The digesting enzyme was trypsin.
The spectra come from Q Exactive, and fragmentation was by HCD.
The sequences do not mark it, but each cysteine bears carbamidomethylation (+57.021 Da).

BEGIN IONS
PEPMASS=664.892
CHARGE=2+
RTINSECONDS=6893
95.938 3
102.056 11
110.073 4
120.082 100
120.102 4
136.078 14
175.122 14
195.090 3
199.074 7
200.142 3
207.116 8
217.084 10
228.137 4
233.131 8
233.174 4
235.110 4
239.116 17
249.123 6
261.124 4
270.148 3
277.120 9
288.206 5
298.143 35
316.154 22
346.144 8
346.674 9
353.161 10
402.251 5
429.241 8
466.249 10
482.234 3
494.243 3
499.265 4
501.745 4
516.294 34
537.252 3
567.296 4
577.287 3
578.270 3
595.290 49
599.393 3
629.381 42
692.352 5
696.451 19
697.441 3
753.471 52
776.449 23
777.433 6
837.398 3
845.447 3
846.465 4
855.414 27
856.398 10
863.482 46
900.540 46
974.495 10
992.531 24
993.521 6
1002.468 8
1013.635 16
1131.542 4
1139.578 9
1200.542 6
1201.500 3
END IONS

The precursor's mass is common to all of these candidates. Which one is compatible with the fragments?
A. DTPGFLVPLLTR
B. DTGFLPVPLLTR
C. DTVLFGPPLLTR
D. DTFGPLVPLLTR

The answer is C.

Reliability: firm, 98%
Peak annotations:
120.08: imm F
175.12: y1
199.07: b2-H2O
217.08: b2
298.14: b3-H2O
316.15: b3
429.24: b4
599.39: y5
696.45: y6
753.47: y7
900.54: y8
1013.64: y9